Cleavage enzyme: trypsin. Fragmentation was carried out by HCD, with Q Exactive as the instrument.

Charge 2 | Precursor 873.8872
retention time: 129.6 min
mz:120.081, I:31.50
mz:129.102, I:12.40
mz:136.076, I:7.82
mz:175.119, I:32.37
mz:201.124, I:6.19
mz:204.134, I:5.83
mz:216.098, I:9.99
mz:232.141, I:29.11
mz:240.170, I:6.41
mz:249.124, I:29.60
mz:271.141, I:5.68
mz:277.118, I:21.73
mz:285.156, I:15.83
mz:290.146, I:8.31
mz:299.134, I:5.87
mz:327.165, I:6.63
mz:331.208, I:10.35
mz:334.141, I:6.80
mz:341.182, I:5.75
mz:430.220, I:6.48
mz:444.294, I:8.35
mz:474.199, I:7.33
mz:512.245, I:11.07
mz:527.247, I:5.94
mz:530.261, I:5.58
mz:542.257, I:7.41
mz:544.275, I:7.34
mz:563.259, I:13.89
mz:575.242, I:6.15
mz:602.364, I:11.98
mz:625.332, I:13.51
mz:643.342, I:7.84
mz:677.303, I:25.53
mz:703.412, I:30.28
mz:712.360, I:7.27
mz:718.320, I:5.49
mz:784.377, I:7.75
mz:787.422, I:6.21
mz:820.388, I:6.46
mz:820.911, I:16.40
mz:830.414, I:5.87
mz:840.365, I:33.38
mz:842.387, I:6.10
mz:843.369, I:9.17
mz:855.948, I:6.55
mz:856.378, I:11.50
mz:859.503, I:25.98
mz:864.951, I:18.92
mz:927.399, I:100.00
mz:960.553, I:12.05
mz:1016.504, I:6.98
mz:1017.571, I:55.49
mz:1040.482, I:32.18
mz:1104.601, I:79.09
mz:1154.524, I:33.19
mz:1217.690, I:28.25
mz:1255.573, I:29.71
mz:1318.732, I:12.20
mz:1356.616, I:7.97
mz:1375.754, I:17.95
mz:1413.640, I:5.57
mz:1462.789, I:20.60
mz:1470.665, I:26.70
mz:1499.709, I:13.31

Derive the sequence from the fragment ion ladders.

At charge 2+, a precursor m/z of 873.8872 gives a neutral mass of 1745.760 Da.

y series from the C-terminal end, starting value H2O + H+ (19.018):
y1 175.119: +156.101 = R
y2 290.146: +115.027 = D
y4 563.259: +273.113 = a gap consistent with C(+57.02) + L/I, or S + W
y5 677.303: +114.044 = N
y6 840.365: +163.062 = Y
y7 927.399: +87.034 = S
y8 1040.482: +113.083 = L/I
y9 1154.524: +114.042 = N
y10 1255.573: +101.049 = T
y11 1356.616: +101.043 = T
y12 1413.640: +57.024 = G
y13 1470.665: +57.025 = G
The last y ion falls 276.10 short of MH+, which corresponds to a gap consistent with E + F

b-ion series, N-terminus onward, starting at 1.007 (a proton):
b2 277.118: +276.111 = a gap consistent with E + F
b3 334.141: +57.023 = G
b? 820.388: +486.247 = a gap (residues unknown)

That gives {276.111}GGTTNLSYN{273.113}DR; these steps do not settle the rest. Leu and Ile weigh the same, so both are written L.

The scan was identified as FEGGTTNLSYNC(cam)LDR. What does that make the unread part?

276.111 Da is FE, whose residues add up to 276.111.
273.113 Da is C(cam)L, whose residues add up to 273.115.
Peptide mass: 1745.768 Da (calculated).

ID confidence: 0.90
Matched peaks:
175.119  y1+
290.146  y2+
563.259  y4+
677.303  y5+
840.365  y6+
927.399  y7+
1040.482  y8+
1154.524  y9+
1255.573  y10+
1356.616  y11+
1413.640  y12+
1470.665  y13+
277.118  b2+
334.141  b3+
820.388  b8+
474.199  b5-H2O+
575.242  b6-H2O+
249.124  a2+
201.124  internal-LS
216.098  internal-TN
120.081  imm. F
136.076  imm. Y